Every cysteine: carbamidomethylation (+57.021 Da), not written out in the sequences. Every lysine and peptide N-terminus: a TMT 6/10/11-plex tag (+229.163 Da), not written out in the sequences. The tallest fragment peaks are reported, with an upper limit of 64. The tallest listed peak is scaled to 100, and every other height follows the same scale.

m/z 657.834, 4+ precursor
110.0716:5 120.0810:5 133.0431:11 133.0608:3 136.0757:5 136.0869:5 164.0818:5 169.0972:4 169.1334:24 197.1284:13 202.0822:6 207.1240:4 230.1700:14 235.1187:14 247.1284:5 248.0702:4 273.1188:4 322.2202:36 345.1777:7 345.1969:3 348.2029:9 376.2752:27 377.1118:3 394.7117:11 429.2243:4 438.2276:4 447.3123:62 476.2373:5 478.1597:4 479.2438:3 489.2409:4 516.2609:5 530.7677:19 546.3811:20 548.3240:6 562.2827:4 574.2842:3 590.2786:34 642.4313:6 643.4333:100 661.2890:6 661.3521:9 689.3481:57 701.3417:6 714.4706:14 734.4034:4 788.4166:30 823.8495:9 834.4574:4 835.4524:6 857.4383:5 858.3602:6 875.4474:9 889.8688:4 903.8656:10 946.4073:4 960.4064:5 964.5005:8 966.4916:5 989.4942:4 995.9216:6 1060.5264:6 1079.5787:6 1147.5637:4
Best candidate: DMNVVSNASCTTNCLAP(ox)VAK selected as M+2
How sure: highly likely, 90%
Alternative assignments: none close
Mods: oxidation on P17
From protein: Glyceraldehyde-3-phosphate dehydrogenase (D7RF64)
Neutral mass: 2627.307 Da (M+2 peak)
Residues the ladder does not order: C10-P17
Annotated peaks: 133.0431 immonium C(cam) | 230.1700 intact tag | 273.1188 SNA internal | 345.1969 b1 | 376.2752 y1 | 447.3123 y2 | 476.2373 b2 | 546.3811 y3 | 562.2827 a3 | 590.2786 b3 | 661.3521 a4 | 689.3481 b4 | 788.4166 b5 | 857.4383 b6-H2O | 875.4474 b6 | 989.4942 b7 | 1060.5264 b8 | 1147.5637 b9

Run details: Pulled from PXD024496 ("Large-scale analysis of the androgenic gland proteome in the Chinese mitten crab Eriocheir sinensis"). Biological source: Eriocheir sinensis. Sample conditions: material: androgenic gland. For digestion, trypsin was used. Spectra were recorded on Q Exactive HF using HCD fragmentation.